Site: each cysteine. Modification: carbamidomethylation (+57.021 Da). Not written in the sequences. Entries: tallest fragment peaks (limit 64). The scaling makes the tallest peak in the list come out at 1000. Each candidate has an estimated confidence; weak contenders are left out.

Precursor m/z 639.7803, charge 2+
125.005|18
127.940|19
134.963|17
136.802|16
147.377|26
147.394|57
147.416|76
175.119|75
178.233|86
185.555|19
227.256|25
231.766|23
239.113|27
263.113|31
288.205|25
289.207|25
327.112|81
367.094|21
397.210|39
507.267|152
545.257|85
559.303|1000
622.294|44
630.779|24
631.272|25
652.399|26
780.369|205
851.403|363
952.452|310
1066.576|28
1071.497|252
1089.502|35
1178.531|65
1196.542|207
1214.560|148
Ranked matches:
1. [Acetyl]-M[Oxidation]HTASADGQFR | 0.99
Modified residues: acetylation on the N-terminus and oxidation on M1 | Chemical formula: C52H79N17O19S | Monoisotopic mass: 1277.5459 Da | From protein: GMP synthase (glutamine-hydrolyzing) (LOC113499351, A0A7E5W4L0) | Species: Trichoplusia ni | Order not shown by the fragments: S5-A6, G8-F10
Fragment matches:
175.119 → y1
507.267 → y4
622.294 → y5
780.369 → y7
851.403 → y8
952.452 → y9
1089.502 → y10
545.257 → y10²⁺
327.112 → b2
1071.497 → y10-H2O
263.113 → b2-CH4SO
630.779 → precursor-H2O²⁺
631.272 → precursor-NH3²⁺
239.113 → int. HT

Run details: The study covers Spodoptera frugiperda and Trichoplusia ni. Conditions of this sample: strain: High Five; material: cells; extract: tryptic peptides, high pH reversed-phase prefractionated; method: MaxQuant Andromeda peak list, HCD FTMS. Cleavage enzyme: trypsin. Fragments with a clear isotope pattern were recalculated as singly charged ions.